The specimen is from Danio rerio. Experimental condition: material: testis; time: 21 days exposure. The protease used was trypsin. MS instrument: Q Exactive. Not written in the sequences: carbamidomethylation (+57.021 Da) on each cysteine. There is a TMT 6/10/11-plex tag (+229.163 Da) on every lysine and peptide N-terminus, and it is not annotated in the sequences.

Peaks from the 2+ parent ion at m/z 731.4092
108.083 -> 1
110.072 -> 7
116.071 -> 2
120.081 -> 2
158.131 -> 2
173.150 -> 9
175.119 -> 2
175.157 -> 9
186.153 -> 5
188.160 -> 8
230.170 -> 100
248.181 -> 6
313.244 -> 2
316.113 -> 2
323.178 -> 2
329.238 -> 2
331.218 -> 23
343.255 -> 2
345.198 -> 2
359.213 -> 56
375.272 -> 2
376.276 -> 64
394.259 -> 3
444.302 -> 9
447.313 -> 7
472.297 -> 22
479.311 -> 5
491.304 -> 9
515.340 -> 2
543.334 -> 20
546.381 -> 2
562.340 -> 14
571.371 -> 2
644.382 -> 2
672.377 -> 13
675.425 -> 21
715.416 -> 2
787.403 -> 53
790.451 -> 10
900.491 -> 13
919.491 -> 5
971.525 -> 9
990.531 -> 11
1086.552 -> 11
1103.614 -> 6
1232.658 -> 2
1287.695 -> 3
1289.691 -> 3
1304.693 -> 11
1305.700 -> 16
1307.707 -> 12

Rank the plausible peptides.
EIAEDLADK (0.99)

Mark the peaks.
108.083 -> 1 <?>
110.072 -> 7 <?>
116.071 -> 2 <?>
120.081 -> 2 <?>
158.131 -> 2 <?>
173.150 -> 9 <?>
175.119 -> 2 <?>
175.157 -> 9 <?>
186.153 -> 5 <?>
188.160 -> 8 <?>
230.170 -> 100 <intact tag>
248.181 -> 6 <?>
313.244 -> 2 <?>
316.113 -> 2 <internal-AED>
323.178 -> 2 <?>
329.238 -> 2 <?>
331.218 -> 23 <a1>
343.255 -> 2 <?>
345.198 -> 2 <?>
359.213 -> 56 <b1>
375.272 -> 2 <?>
376.276 -> 64 <y1>
394.259 -> 3 <?>
444.302 -> 9 <a2>
447.313 -> 7 <?>
472.297 -> 22 <b2>
479.311 -> 5 <?>
491.304 -> 9 <y2>
515.340 -> 2 <a3>
543.334 -> 20 <b3>
546.381 -> 2 <?>
562.340 -> 14 <y3>
571.371 -> 2 <?>
644.382 -> 2 <a4>
672.377 -> 13 <b4>
675.425 -> 21 <y4>
715.416 -> 2 <?>
787.403 -> 53 <b5>
790.451 -> 10 <y5>
900.491 -> 13 <b6>
919.491 -> 5 <y6>
971.525 -> 9 <b7>
990.531 -> 11 <y7>
1086.552 -> 11 <b8>
1103.614 -> 6 <y8>
1232.658 -> 2 <?>
1287.695 -> 3 <?>
1289.691 -> 3 <?>
1304.693 -> 11 <?>
1305.700 -> 16 <?>
1307.707 -> 12 <?>

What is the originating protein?
Apolipoprotein C-I (apoc1, E9QDI1), residues 40 to 48.

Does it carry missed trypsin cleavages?
Zero missed sites.

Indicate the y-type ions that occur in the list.
y1, y2, y3, y4, y5, y6, y7 and y8.

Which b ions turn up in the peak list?
b1, b2, b3, b4, b5, b6, b7 and b8.